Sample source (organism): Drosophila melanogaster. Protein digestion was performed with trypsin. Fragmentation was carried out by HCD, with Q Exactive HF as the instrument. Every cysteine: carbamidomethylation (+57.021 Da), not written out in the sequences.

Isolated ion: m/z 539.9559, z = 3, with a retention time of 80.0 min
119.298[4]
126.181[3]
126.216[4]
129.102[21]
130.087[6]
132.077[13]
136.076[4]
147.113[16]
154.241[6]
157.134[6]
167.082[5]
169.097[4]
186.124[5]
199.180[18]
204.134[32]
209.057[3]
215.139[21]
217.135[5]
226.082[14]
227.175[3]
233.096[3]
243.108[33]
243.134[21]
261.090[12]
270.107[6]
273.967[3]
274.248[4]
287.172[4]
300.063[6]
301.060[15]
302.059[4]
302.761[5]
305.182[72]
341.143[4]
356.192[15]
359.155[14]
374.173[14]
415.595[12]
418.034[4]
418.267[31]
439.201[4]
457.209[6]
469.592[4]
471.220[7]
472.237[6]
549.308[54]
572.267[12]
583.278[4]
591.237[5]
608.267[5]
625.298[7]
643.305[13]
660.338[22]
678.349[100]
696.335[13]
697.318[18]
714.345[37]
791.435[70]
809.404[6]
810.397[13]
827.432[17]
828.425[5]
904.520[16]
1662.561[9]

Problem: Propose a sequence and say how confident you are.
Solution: {"NQIDTAALIEMLTGK": "99%"}

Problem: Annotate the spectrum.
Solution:
ion	m/z
y1-H2O	129.102
y1-NH3	130.087
y1	147.113
y2-H2O	186.124
int(LI-CO)	199.180
y2	204.134
int(LT)	215.139
b2-NH3	226.082
int(LI)	227.175
int(EM-CO)	233.096
b2	243.108
int(IE)	243.134
int(EM)	261.090
y3-H2O	287.172
y3	305.182
b3	356.192
int(DTAA)	359.155
int(IEM)	374.173
y4	418.267
b4	471.220
y5	549.308
b5	572.267
b6-H2O	625.298
b6	643.305
y6-H2O	660.338
y6	678.349
b7-H2O	696.335
b7-NH3	697.318
b7	714.345
y7	791.435
b8-NH3	810.397
b8	827.432
y8	904.520

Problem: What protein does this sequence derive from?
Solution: Myosin regulatory light chain 2 (Mlc2, P18432), residues 199 to 213 (not unique: other genes encoding it, 1).

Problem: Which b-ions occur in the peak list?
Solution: b2, b3, b4, b5, b6, b7 and b8.

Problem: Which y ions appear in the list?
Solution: y1, y2, y3, y4, y5, y6, y7 and y8.

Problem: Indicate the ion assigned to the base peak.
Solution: The peak at m/z 678.349 is assigned to y6, which represents the last 6 residues (EMLTGK), charge 1+.